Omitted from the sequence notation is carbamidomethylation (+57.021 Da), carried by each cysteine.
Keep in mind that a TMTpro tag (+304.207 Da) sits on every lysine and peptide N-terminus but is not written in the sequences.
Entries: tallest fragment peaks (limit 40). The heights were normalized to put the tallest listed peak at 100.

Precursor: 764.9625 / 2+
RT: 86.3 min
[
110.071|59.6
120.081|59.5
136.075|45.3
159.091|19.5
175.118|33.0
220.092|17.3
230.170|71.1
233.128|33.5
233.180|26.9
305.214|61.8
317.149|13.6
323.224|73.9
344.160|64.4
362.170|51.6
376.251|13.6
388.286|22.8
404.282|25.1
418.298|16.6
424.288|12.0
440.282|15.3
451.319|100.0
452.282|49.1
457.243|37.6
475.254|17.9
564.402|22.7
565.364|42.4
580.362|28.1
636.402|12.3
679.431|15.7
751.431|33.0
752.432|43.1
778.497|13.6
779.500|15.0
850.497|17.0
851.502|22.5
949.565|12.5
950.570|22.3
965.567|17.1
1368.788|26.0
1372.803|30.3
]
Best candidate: FIADVVEK (0.99)
Chemical formula: C59[13C]14H119N11[15N]4O19; Theoretical neutral mass: 1527.9158 Da; Explained intensity: 35%; Cleavages seen: 7 of 7; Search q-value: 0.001; Precursor neutral mass: 1527.910 Da; Peptide ends: one end was not made by the enzyme; Residues the ladder does not order: none
Peak labels:
[
110.071|59.6 none
120.081|59.5 immonium F
136.075|45.3 none
159.091|19.5 none
175.118|33.0 none
220.092|17.3 none
230.170|71.1 none
233.128|33.5 none
233.180|26.9 none
305.214|61.8 cleaved tag
317.149|13.6 none
323.224|73.9 none
344.160|64.4 none
362.170|51.6 none
376.251|13.6 none
388.286|22.8 none
404.282|25.1 none
418.298|16.6 none
424.288|12.0 a1
440.282|15.3 none
451.319|100.0 y1
452.282|49.1 b1
457.243|37.6 none
475.254|17.9 none
564.402|22.7 none
565.364|42.4 b2
580.362|28.1 y2
636.402|12.3 b3
679.431|15.7 y3
751.431|33.0 b4
752.432|43.1 none
778.497|13.6 y4
779.500|15.0 none
850.497|17.0 b5
851.502|22.5 none
949.565|12.5 b6
950.570|22.3 none
965.567|17.1 none
1368.788|26.0 none
1372.803|30.3 none
]

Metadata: The sample derives from Homo sapiens. The proteins had been digested by trypsin. Instrument = Orbitrap Exploris 480; fragmentation = HCD.